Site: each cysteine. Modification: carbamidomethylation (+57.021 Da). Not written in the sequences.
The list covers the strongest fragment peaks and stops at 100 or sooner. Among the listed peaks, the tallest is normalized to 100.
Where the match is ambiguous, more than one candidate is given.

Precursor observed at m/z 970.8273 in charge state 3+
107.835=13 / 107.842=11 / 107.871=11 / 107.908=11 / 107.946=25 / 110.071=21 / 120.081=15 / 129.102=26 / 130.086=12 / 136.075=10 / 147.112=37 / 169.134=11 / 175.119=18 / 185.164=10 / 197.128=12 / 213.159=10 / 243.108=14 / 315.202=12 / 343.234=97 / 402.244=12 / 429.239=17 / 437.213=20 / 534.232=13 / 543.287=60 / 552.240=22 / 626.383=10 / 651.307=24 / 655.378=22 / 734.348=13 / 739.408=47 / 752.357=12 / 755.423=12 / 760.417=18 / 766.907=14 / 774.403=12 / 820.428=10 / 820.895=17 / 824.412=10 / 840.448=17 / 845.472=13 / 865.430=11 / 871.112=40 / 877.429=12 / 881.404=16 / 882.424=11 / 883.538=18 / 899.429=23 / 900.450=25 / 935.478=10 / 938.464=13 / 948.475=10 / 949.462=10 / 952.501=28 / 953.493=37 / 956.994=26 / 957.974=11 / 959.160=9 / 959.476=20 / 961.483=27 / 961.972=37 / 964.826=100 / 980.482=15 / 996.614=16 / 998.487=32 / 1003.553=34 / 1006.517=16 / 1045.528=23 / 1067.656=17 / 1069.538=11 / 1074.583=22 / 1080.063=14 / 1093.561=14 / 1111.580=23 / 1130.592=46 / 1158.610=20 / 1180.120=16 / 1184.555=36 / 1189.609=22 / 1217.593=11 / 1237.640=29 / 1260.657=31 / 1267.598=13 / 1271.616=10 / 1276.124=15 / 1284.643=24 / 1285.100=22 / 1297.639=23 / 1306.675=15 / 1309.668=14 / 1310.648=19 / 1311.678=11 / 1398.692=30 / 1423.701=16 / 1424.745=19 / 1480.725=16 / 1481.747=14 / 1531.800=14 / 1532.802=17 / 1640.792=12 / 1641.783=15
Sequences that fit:
  EGIHDVTFVLCNTDNQALKESPVPVK, high
Mods: only the fixed ones
Elemental formula: C127H204N34O42S
Intensity explained: 49%
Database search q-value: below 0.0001
Protein match: Cell division protein FtsZ (ftsZ, A0A412YLW5)
Location: 36-61
Precursor neutral mass: 2909.460 Da
Fragment matches:
- imm(H), 110.071
- imm(F), 120.081
- y1-H2O, 129.102
- y1-NH3, 130.086
- y1, 147.112
- int(PV-CO), 169.134
- int(VL-CO), 185.164
- int(PV), 197.128
- int(VL), 213.159
- int(NQ), 243.108
- y3, 343.234
- b4, 437.213
- b5-H2O, 534.232
- b5, 552.240
- y6, 626.383
- b6, 651.307
- y12++, 655.378
- b7-H2O, 734.348
- b7, 752.357
- y7, 755.423
- y15++, 820.428
- y23+++, 871.112
- b8-H2O, 881.404
- y8, 883.538
- b8, 899.429
- y16++, 900.450
- y17-NH3++, 948.475
- y17++, 956.994
- prec-H2O+++, 964.826
- b9-H2O, 980.482
- y9, 996.614
- b9, 998.487
- y18++, 1006.517
- y10, 1067.656
- b19-H2O++, 1069.538
- y19++, 1080.063
- b10-H2O, 1093.561
- b10, 1111.580
- y20++, 1130.592
- y21++, 1180.120
- y22++, 1237.640
- b11, 1271.616
- b23-NH3++, 1276.124
- b23++, 1284.643
- y23-NH3++, 1297.639

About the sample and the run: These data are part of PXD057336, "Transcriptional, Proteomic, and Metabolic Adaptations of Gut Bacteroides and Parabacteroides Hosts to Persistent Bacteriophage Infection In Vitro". Digestion protease: trypsin. These are HCD spectra acquired on Orbitrap Exploris 480.